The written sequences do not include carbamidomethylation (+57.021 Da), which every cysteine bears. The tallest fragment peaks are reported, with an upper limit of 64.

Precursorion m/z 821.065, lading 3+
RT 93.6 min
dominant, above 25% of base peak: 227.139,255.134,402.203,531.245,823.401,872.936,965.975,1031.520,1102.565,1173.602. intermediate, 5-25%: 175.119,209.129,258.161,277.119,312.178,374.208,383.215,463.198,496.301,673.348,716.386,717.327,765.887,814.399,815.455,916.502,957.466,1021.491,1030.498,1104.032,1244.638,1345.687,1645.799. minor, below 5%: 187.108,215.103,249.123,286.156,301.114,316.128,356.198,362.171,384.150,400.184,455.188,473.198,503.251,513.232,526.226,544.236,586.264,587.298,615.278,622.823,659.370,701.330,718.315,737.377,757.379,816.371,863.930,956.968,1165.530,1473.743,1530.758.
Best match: [Delta:H(2)C(2)]-DLFEWVDGQTAAADTVGYLAHR
Match confidence: medium
Marked peaks: 175.119 y1 | 187.108 int. VD-CO | 215.103 int. VD | 227.139 a2 | 249.123 int. FE-CO | 255.134 b2 | 258.161 int. WV-CO | 277.119 int. FE | 286.156 int. WV | 301.114 int. DGQ | 312.178 y2 | 316.128 int. EW | 374.208 a3 | 383.215 y3 | 400.184 int. VDGQ | 402.203 b3 | 463.198 int. FEW | 496.301 y4 | 503.251 a4 | 513.232 b4-H2O | 531.245 b4 | 622.823 y12++ | 659.370 y5 | 673.348 y13++ | 716.386 y6 | 717.327 b5 | 737.377 y14++ | 757.379 y15-NH3++ | 765.887 y15++ | 814.399 y16-H2O++ | 815.455 y7 | 823.401 y16++ | 863.930 y17-H2O++ | 872.936 y17++ | 916.502 y8 | 956.968 y18-H2O++ | 957.466 y18-NH3++ | 965.975 y18++ | 1021.491 y19-H2O++ | 1030.498 y19++ | 1031.520 y9 | 1102.565 y10 | 1104.032 y20++ | 1173.602 y11 | 1244.638 y12 | 1345.687 y13 | 1473.743 y14 | 1530.758 y15 | 1645.799 y16

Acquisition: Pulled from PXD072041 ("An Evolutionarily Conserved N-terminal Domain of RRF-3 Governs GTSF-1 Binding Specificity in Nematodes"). The study covers Caenorhabditis briggsae and Pristionchus pacificus. Recorded for this sample: material: whole animals (gravid adults); genotype: wild type; treatment: IgG control (rabbit IgG); time: adult; extract: immunoprecipitation. Digestion protease: trypsin. Acquisition details: instrument Q Exactive Plus, fragmentation HCD.